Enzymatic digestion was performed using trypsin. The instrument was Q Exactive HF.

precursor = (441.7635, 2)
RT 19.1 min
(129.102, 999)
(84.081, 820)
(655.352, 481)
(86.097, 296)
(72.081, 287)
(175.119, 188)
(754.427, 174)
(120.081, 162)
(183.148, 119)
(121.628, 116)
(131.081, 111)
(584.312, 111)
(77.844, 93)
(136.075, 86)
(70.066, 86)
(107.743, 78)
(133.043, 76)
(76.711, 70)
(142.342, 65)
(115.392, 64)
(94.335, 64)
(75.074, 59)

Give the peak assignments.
{"K-NH3 immonium": 84.081, "y5": 655.352, "V immonium": 72.081, "y1": 175.119, "y6": 754.427, "F immonium": 120.081, "y4": 584.312, "Y immonium": 136.075}

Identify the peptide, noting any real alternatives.
* KVAFVYR, probability 0.99

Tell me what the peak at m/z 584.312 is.
m/z 584.312: y4, the last 4 residues (FVYR), charge 1+.

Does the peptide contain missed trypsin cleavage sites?
1 missed, following K1.

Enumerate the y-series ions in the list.
y1, y4, y5 and y6.

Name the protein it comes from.
Ribosomal protein L35Ae (ASPBRDRAFT_26215, A0A1L9UVP2), residues 50 to 56.